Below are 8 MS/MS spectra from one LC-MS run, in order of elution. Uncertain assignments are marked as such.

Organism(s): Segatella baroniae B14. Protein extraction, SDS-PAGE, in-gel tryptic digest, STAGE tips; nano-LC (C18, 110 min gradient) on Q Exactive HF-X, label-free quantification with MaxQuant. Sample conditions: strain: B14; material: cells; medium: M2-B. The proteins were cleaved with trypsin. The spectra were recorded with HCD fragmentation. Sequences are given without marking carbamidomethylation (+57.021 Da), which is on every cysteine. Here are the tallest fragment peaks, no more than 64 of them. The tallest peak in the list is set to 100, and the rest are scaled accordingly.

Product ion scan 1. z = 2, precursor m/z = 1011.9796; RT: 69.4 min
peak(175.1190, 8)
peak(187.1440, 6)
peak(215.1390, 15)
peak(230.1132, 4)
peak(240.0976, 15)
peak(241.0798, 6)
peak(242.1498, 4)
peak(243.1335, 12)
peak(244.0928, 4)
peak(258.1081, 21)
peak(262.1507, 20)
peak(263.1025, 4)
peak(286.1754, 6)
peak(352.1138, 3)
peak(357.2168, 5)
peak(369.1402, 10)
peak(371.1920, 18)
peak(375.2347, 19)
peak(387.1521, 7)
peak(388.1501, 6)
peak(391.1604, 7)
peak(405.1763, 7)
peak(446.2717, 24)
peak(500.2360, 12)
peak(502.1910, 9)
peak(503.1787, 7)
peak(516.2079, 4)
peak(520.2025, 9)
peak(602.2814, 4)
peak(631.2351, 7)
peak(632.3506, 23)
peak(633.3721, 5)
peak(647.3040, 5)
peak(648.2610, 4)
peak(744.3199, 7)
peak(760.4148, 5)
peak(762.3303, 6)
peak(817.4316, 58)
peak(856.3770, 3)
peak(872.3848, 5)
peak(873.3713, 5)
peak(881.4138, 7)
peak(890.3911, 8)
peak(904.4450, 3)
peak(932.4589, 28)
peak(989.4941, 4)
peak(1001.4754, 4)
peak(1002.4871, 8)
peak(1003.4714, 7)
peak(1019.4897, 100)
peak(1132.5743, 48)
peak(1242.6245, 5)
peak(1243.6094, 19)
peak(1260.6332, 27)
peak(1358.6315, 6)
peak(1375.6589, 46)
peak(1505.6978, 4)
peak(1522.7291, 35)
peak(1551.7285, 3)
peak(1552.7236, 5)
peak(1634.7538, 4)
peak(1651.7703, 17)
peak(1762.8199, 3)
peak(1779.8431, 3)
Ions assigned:
mz,ion
1019.4897,y9
817.4316,y7
1132.5743,y10
1375.6589,y12
1522.7291,y13
932.4589,y8
1260.6332,y11
446.2717,y4
632.3506,y5
258.1081,int. EQ
262.1507,y2
375.2347,y3
1243.6094,y11-NH3
371.1920,b3
1651.7703,y14
215.1390,a2
240.0976,int. EQ-H2O
243.1335,b2
500.2360,b4
369.1402,int. EQE-H2O
520.2025,int. QEFD
175.1190,y1
1002.4871,y9-H2O+i
890.3911,b7
744.3199,b6-H2O
387.1521,int. EQE
391.1604,int. FDQ
405.1763,int. QEF
1003.4714,b8
881.4138,y15-H2O^2
762.3303,b6
1358.6315,y12-NH3
1242.6245,y11-H2O
760.4148,y6
872.3848,b7-H2O
647.3040,b5
230.1132,int. EQ-CO
1634.7538,y14-NH3
244.0928,int. DQ
1001.4754,y9-H2O
263.1025,int. FD
242.1498,int. QL
1505.6978,y13-NH3
1779.8431,y15
Likeliest peptide: IEQEFDQLSDGQWALSR isolated at M+1 (99%)
Molecular formula: C88H132N24O31; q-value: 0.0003

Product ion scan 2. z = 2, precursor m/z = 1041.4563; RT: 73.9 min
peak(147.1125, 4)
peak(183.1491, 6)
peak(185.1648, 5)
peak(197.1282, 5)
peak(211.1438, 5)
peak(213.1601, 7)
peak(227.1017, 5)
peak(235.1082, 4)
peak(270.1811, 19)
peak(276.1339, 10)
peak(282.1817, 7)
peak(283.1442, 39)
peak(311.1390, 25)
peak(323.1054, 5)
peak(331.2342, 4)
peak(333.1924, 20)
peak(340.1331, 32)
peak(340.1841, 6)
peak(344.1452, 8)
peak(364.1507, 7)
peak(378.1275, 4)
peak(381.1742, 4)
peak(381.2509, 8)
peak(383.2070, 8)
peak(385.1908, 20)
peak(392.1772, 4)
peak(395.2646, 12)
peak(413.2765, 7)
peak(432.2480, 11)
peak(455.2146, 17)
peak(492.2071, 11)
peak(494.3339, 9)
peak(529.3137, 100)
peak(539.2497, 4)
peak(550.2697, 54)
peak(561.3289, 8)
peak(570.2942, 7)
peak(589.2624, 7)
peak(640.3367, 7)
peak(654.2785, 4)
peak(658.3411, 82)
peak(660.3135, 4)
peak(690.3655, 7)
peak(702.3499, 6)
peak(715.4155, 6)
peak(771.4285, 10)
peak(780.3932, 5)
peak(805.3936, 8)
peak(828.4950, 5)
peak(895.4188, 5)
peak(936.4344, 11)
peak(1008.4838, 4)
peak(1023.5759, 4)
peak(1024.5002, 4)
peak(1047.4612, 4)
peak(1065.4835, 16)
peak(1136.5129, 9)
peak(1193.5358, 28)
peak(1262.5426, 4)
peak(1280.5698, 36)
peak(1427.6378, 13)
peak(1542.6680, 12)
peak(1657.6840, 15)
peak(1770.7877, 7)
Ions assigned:
mz,ion
283.1442,a2
1280.5698,y12
1193.5358,y11
311.1390,b2
1065.4835,y9
1657.6840,y15
1427.6378,y13
1542.6680,y14
936.4344,y8
1136.5129,y10
805.3936,y7
344.1452,int. LDD
561.3289,y5
1770.7877,y16
690.3655,y6
378.1275,int. DDF
654.2785,b5
147.1125,y1
539.2497,b4
1047.4612,y9-H2O
331.2342,y3
Likeliest peptide: FYLDDFSGAEMDETEAIK isolated at M+1 (99%)
Molecular formula: C92H133N19O34S; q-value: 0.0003

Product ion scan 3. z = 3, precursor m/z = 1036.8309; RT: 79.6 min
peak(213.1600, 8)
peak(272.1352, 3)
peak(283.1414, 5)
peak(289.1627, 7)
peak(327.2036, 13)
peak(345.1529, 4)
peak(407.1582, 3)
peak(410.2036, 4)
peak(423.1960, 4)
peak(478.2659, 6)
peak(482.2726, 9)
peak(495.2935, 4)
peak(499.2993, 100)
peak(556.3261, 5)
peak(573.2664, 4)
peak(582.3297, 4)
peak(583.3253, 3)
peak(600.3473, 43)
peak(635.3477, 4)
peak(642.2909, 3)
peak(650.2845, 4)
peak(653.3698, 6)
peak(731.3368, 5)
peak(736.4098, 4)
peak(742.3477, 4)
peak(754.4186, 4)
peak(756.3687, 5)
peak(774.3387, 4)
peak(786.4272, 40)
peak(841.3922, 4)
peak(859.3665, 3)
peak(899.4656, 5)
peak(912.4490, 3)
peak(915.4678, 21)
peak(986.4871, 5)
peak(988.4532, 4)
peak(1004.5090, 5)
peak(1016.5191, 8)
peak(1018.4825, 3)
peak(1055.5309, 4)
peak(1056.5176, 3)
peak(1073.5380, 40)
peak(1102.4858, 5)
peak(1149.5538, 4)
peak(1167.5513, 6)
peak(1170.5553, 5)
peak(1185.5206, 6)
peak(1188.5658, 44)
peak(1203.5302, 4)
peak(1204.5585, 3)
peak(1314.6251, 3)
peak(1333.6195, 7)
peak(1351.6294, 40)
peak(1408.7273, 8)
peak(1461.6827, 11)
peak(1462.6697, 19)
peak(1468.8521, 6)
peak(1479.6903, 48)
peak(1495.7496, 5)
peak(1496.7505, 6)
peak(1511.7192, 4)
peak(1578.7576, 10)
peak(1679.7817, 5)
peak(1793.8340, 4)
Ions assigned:
mz,ion
499.2993,y4
1479.6903,y12
1188.5658,y10
600.3473,y5
1073.5380,y9
1351.6294,y11
786.4272,y6
915.4678,y7
1462.6697,y12-NH3
327.2036,b3
1461.6827,y12-H2O
1578.7576,y13
482.2726,y4-NH3
213.1600,b2
1016.5191,y8
1333.6195,y11-H2O
289.1627,y2
478.2659,b5-NH3
986.4871,b10-H2O
731.3368,y12-H2O^2
283.1414,int. NPA
1170.5553,y10-H2O
899.4656,b9-H2O
1004.5090,b10
1055.5309,y9-H2O
1793.8340,y15
582.3297,b6
495.2935,b5
1149.5538,b11-H2O
1511.7192,b14-H2O
635.3477,b7-H2O
583.3253,y5-NH3
407.1582,int. QYD
1056.5176,y9-NH3
272.1352,y2-NH3
Likeliest peptide: IVNPASATYSYFNTVQYDGTEWTPINR isolated at M+1 (99%)
Molecular formula: C141H203N35O45; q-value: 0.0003

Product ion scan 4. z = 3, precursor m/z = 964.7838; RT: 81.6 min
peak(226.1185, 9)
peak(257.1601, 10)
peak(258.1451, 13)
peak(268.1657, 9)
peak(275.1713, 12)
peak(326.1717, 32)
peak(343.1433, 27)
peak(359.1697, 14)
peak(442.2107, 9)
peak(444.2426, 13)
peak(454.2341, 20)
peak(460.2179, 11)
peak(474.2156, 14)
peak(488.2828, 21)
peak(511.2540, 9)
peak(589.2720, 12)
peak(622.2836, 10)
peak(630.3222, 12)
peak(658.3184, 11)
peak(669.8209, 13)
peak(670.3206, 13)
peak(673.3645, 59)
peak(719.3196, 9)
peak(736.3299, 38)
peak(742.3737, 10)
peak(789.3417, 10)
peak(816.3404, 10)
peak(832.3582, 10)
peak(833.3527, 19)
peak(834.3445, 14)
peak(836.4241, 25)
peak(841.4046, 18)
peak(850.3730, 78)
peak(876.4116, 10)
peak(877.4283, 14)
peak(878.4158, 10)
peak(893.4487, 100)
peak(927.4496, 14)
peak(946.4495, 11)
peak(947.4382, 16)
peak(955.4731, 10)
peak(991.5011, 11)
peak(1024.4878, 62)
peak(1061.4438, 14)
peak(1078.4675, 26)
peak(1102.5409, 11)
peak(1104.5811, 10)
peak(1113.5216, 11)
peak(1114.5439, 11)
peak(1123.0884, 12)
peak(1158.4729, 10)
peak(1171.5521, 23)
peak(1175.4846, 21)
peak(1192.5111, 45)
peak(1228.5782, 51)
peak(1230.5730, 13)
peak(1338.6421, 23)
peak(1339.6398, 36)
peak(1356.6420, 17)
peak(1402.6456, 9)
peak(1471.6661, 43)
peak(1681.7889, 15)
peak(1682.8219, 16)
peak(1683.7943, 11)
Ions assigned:
mz,ion
893.4487,y8
850.3730,b7
1024.4878,y9
673.3645,y6
1228.5782,y11
1471.6661,y13
736.3299,b6
326.1717,int. PID
836.4241,y7
1171.5521,y10
488.2828,y4
833.3527,b7-NH3
841.4046,y15^2
1356.6420,y12
1681.7889,y15
359.1697,b3
258.1451,y2-NH3
275.1713,y2
589.2720,b5-H2O
460.2179,b4
658.3184,int. PIDQGF
257.1601,y2-H2O
876.4116,y8-NH3
832.3582,b7-H2O
622.2836,int. PFTFE
442.2107,b4-H2O
511.2540,int. PIDQG
Likeliest peptide: NPFTFENPM[Oxidation]NPIDQGFMGYGQNVQK isolated at M+3 (60%); NPFTFENPMNP[Oxidation]IDQGFMGYGQNVQK isolated at M+3 (25%)
Positional isomers that this scan does not fully resolve.

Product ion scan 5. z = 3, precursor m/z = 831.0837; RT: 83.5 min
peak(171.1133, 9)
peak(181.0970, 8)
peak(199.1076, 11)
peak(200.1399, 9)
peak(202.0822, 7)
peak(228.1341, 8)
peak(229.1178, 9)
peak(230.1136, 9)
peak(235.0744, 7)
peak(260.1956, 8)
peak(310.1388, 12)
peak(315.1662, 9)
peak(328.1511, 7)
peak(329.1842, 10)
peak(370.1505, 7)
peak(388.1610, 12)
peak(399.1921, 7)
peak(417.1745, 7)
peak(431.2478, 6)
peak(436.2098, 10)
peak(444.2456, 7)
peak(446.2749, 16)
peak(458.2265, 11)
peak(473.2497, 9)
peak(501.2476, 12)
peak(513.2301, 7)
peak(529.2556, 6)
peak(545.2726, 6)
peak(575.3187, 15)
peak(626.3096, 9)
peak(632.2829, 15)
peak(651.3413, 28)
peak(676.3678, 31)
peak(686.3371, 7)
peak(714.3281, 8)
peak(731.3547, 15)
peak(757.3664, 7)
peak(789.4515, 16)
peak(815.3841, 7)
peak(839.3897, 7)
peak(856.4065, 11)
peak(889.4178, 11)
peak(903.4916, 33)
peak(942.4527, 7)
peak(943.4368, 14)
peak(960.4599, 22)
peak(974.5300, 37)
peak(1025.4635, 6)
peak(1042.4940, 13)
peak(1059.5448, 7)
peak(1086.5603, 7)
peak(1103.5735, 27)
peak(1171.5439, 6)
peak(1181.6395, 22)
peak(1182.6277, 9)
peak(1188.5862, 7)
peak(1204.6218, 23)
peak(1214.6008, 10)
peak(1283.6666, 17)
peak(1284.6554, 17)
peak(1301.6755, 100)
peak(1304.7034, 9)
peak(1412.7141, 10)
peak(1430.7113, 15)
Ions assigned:
mz,ion
1301.6755,y11
974.5300,y8
903.4916,y7
676.3678,y5
651.3413,y11^2
1103.5735,y9
1204.6218,y10
960.4599,b9
1284.6554,y11-NH3
1283.6666,y11-H2O
789.4515,y6
446.2749,y3
731.3547,b6
632.2829,b5
575.3187,y4
1430.7113,y12
943.4368,b9-NH3
1042.4940,b10-NH3
388.1610,b3
501.2476,b4
310.1388,int. EPT-H2O
458.2265,int. NLTE
889.4178,b8
199.1076,int. PT
1412.7141,y12-H2O
329.1842,int. NLT
229.1178,int. VE
171.1133,int. AV
473.2497,a4
230.1136,int. TGA
315.1662,int. SNI
200.1399,int. NI-CO
260.1956,y2
714.3281,b6-NH3
228.1341,int. NI
181.0970,int. PT-H2O
417.1745,int. TEW
370.1505,b3-H2O
328.1511,int. EPT
513.2301,int. PTEAN
942.4527,b9-H2O
202.0822,int. SN
815.3841,b7-NH3
1171.5439,b11-NH3
Likeliest peptide: WSNIMVTGAVEPTEANLTEWIK isolated at M+2 (99%)
Molecular formula: C112H173N27O35S; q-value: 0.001

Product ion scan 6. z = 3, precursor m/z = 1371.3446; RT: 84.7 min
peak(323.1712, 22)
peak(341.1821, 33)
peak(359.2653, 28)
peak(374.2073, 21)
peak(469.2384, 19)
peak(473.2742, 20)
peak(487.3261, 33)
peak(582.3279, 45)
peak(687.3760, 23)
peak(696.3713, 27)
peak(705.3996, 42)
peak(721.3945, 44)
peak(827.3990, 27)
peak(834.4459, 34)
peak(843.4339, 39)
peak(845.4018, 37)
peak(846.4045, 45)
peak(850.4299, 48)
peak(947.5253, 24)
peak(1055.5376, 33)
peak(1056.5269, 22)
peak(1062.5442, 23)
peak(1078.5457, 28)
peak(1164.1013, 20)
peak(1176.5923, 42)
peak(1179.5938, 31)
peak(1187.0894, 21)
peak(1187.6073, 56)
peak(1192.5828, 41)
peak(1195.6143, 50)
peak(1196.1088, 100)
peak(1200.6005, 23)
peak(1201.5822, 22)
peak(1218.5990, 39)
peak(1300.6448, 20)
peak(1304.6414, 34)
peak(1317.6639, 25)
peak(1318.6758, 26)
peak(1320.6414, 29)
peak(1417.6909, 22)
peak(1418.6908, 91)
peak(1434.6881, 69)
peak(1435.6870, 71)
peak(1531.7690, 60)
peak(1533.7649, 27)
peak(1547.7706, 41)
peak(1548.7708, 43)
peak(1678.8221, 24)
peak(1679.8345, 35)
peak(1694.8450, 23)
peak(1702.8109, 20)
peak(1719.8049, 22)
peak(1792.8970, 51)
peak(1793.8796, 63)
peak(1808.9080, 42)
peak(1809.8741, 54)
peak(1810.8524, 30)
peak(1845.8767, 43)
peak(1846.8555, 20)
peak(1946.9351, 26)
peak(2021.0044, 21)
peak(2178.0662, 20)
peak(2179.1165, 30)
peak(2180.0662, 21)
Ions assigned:
mz,ion
1418.6908,y12
1531.7690,b15
1187.6073,y21^2
1792.8970,y15
582.3279,int. PVGTNI
846.4045,b9+i
1176.5923,y10
705.3996,y6
1218.5990,b12
845.4018,b9
1679.8345,y14+i
1304.6414,y11
834.4459,y7
341.1821,b4-H2O
487.3261,y4
1055.5376,b11
1810.8524,y33-NH3^2
359.2653,y3
827.3990,b9-H2O
1318.6758,b13+i
1317.6639,b13
1678.8221,y14
947.5253,y8
1062.5442,y9
687.3760,y6-H2O
1200.6005,b12-H2O
1201.5822,b12-NH3
374.2073,int. PLY
473.2742,int. PLYV
2178.0662,y19
1300.6448,b13-NH3
469.2384,int. PVGTN
Likeliest peptide: GISTINGSDPLYVVDGM[Oxidation]PVGTNINFLNQNDIESMQVLK isolated at M+3 (55%); GISTINGSDPLYVVDGMPVGTNINFLNQNDIESM[Oxidation]QVLK isolated at M+3 (30%)
Positional isomers that this scan does not fully resolve.

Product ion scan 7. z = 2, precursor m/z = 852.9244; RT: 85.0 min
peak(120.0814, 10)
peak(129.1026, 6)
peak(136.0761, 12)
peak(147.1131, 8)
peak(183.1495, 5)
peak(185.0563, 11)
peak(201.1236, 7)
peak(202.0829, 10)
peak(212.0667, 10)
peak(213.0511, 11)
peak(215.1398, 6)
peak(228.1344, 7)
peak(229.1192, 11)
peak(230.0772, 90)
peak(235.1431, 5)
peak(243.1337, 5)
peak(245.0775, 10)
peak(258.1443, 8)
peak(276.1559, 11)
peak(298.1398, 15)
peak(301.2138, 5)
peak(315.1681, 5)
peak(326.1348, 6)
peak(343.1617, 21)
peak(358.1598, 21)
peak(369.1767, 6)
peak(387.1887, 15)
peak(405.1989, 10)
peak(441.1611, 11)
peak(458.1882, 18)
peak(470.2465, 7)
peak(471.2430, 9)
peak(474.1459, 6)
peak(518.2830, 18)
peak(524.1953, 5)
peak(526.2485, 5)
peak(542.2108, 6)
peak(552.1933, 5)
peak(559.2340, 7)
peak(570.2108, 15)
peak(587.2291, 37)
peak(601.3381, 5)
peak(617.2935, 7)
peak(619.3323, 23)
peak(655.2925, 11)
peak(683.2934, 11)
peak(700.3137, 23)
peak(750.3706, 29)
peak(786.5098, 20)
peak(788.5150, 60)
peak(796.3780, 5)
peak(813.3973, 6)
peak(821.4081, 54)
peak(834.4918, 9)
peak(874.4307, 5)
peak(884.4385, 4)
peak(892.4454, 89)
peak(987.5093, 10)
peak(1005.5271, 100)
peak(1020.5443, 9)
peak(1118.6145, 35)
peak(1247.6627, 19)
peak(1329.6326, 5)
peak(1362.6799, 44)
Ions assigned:
mz,ion
1005.5271,y9
230.0772,b2
892.4454,y8
821.4081,y7
1362.6799,y12
587.2291,b5
1118.6145,y10
750.3706,y6
700.3137,b6
619.3323,y5
358.1598,int. IDE
343.1617,b3
1247.6627,y11
518.2830,y4
458.1882,b4
387.1887,y3-H2O
570.2108,b5-NH3
441.1611,b4-NH3
229.1192,int. ID
213.0511,b2-NH3
683.2934,b6-NH3
276.1559,y2
202.0829,a2
212.0667,b2-H2O
245.0775,int. DE
405.1989,y3
471.2430,int. IDEI
258.1443,y2-H2O
147.1131,y1
201.1236,int. ID-CO
559.2340,a5
228.1344,int. NI
813.3973,b7
215.1398,int. TL
129.1026,y1-H2O
326.1348,b3-NH3
874.4307,y8-H2O
243.1337,int. EI
315.1681,a3
796.3780,b7-NH3
884.4385,b8
Likeliest peptide: DNIDEIIAAMTLEEK (99%)
Molecular formula: C72H121N17O28S; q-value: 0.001

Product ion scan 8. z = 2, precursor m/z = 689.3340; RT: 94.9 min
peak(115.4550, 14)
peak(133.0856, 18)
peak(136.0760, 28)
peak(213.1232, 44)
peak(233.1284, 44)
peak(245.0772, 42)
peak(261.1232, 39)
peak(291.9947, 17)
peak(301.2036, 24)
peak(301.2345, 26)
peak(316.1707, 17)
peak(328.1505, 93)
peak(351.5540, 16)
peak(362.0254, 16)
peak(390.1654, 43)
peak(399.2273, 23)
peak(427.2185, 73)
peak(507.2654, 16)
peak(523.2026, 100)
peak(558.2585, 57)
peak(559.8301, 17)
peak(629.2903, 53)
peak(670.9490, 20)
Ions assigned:
mz,ion
523.2026,y4
328.1505,b3
427.2185,b4
558.2585,b5
629.2903,b6
233.1284,int. PY-CO
213.1232,b2
390.1654,int. PYE
245.0772,y2-H2O
261.1232,int. PY
136.0760,Y immonium
316.1707,int. MAI
Likeliest peptide: [Formyl]-IADVMAIIPYED (90%)
Molecular formula: C62H96N12O21S; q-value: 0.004